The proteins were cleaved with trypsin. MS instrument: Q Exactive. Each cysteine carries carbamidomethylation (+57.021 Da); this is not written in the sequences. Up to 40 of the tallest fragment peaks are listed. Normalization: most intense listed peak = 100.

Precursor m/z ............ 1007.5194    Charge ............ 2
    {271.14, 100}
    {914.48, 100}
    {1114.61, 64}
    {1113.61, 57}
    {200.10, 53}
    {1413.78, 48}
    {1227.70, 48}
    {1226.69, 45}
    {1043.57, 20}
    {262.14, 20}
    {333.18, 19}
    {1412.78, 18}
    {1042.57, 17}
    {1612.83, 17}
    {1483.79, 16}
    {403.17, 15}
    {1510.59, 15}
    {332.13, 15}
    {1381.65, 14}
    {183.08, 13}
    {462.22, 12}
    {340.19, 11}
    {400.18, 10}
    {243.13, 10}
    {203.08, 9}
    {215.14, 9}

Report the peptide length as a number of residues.
The peptide has 18 residues.

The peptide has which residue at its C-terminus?
Lysine, symbol K.

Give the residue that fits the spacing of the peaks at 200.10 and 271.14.
Taking the difference yields 71.04, in agreement with alanine (A), residue mass 71.04.

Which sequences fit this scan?
1. AQAMEAWLAKPELLEADK | high, 99%

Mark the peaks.
271.14,b3
914.48,y8
1114.61,y10+i
1113.61,y10
200.10,b2
1227.70,y11+i
1226.69,y11
1043.57,y9+i
262.14,y2
333.18,y3
1412.78,y12
1042.57,y9
1483.79,y13
403.17,int AMEA
332.13,int AME
183.08,b2-NH3
462.22,y4
340.19,int PEL
243.13,int EL
203.08,int AM
215.14,int EL-CO

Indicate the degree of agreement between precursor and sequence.
That is an error of +0.1 ppm, since the calculated m/z is 1007.5193.

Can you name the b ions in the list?
b2 and b3.

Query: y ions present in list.
y2, y3, y4, y8, y9, y10, y11, y12 and y13.